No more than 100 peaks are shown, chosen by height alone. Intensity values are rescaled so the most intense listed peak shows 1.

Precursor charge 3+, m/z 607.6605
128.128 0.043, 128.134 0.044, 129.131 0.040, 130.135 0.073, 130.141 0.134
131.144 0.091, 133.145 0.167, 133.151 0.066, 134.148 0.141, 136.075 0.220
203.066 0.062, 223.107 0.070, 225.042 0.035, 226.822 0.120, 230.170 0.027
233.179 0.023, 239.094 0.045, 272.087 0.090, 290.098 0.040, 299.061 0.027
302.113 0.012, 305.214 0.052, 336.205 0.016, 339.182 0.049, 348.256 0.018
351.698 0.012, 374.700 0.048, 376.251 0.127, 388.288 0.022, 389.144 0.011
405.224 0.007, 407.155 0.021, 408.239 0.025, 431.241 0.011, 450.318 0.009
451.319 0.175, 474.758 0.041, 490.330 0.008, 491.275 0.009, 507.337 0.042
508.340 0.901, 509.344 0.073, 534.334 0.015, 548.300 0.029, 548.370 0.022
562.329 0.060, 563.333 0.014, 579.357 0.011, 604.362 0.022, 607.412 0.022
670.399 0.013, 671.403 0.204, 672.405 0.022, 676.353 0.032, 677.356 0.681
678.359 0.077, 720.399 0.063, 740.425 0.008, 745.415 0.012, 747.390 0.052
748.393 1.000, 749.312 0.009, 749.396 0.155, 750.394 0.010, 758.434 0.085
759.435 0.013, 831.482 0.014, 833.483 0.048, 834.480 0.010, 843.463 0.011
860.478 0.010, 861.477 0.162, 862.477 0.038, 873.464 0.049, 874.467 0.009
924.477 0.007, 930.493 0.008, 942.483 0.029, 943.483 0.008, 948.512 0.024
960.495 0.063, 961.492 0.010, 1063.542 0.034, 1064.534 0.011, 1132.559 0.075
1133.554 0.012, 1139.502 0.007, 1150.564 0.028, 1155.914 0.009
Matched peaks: 748.393 is b4, 508.340 is y2, 677.356 is b3, 136.075 is imm(Y), 671.403 is y3, 451.319 is y1, 133.145 is reporter, 861.477 is b5, 749.396 is b4 isotope, 134.148 is reporter, 130.141 is reporter, 376.251 is b1, 131.144 is reporter, 272.087 is SDS-H2O internal, 758.434 is y4, 678.359 is b3 isotope, 1132.559 is b8-H2O, 509.344 is y2 isotope, 130.135 is reporter, 133.151 is reporter, 720.399 is a4, 960.495 is y6, 203.066 is SD internal, 562.329 is b2, 305.214 is intact tag, 873.464 is y5, 833.483 is a5, 128.134 is reporter, 128.128 is reporter, 129.131 is reporter, 290.098 is SDS internal, 862.477 is b5 isotope, 1063.542 is b7, 942.483 is y6-H2O, 1150.564 is b8, 948.512 is b6, 672.405 is y3 isotope, 348.256 is a1, 336.205 is y3++, 534.334 is a2, 563.333 is b2 isotope, 759.435 is y4 isotope, 302.113 is WD internal, 1133.554 is b8-H2O isotope, 843.463 is b5-H2O, 834.480 is a5 isotope, 961.492 is y6 isotope, 750.394 is b4 2nd isotope, 874.467 is y5 isotope, 930.493 is b6-H2O, 490.330 is y2-H2O, 740.425 is y4-H2O, 943.483 is y6-H2O isotope
Top hit: (tmtpro)-AWDAISDSYGK(tmtpro)
Reliability: 0.99
Elemental formula: C70[13C]14H127N15[15N]4O25
Precursor error: -0.3 ppm
Bonds covered: 10 of 10
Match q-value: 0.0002
Source protein: Coiled coil domain-containing protein (Bd3498, Q6MHP2)
Residues: 119-129
Taxon: Bdellovibrio bacteriovorus
Observed mass: 1819.960 Da

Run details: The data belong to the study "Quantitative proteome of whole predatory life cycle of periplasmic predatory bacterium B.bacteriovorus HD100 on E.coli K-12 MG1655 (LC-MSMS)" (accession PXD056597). The sample is from Bdellovibrio bacteriovorus HD100. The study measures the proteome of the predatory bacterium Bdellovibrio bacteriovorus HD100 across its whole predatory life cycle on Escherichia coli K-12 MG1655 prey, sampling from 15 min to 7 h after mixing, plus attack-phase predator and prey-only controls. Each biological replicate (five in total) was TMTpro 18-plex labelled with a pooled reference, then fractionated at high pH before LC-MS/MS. Sample conditions: strain: HD100 and K-12 MG1655; material: cell pellet; genotype: wild type; medium: Ca/HEPES buffer. Proteins were proteolysed with trypsin. Instrument used: Orbitrap Fusion Lumos.